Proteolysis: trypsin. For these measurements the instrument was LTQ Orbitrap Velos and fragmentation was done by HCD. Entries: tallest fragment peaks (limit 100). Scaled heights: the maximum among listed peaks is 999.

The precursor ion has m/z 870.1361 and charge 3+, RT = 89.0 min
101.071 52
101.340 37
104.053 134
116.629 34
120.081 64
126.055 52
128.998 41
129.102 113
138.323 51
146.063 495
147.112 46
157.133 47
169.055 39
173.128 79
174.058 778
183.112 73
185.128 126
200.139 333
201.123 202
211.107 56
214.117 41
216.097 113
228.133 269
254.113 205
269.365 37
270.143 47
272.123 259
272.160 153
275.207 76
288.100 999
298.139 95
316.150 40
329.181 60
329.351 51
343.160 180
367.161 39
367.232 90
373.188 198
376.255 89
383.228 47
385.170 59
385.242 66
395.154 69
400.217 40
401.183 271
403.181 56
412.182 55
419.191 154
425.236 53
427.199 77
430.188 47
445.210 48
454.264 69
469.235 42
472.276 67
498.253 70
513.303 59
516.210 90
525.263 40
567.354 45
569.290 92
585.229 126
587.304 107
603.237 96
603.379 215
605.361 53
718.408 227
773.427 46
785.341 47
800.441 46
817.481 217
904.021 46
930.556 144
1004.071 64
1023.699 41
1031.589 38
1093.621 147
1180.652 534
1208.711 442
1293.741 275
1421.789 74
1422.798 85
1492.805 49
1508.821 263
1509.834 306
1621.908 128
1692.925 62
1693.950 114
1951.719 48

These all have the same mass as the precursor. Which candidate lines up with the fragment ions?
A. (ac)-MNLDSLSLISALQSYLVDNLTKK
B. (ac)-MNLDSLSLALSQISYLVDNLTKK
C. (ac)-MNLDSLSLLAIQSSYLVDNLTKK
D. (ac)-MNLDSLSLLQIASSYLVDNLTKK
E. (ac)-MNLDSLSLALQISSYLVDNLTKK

(ac)-MNLDSLSLALSQISYLVDNLTKK (B). b and y ions matched in the spectrum: 16 for A, 19 for B, 16 for C, 15 for D and 17 for E.

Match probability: 99%
Identified fragments: b2 = 288.100, b1 = 174.058, y10 = 1180.652, a1 = 146.063, int(NL-CO) = 200.139, y13 isotope = 1509.834, y11 = 1293.741, b3 = 401.183, int(NL) = 228.133, y13 = 1508.821, y6 = 718.408, y7 = 817.481, y5 = 603.379, int(SL) = 201.123, a3 = 373.188, int(NLD) = 343.160, int(SLA) = 272.160, y9 = 1093.621, y8 = 930.556, imm(M) = 104.053, y14 = 1621.908, b5-H2O = 585.229, int(LA) = 185.128, y1-H2O = 129.102, int(SQ) = 216.097, b5 = 603.237, int(LDS-H2O) = 298.139, b4 = 516.210, y3 = 376.255, y12 isotope = 1422.798, int(SL-CO) = 173.128, y2 = 275.207, y12 = 1421.789, int(SL-H2O) = 183.112, int(LSLA) = 385.242, y15 = 1692.925, int(LSQ) = 329.181, int(DSLS) = 403.181, imm(Q) = 101.071, int(LA-CO) = 157.133, b7-H2O = 785.341, int(NLDS) = 430.188, y7-NH3 = 800.441, y1 = 147.112, int(ALSQ) = 400.217, int(LDS) = 316.150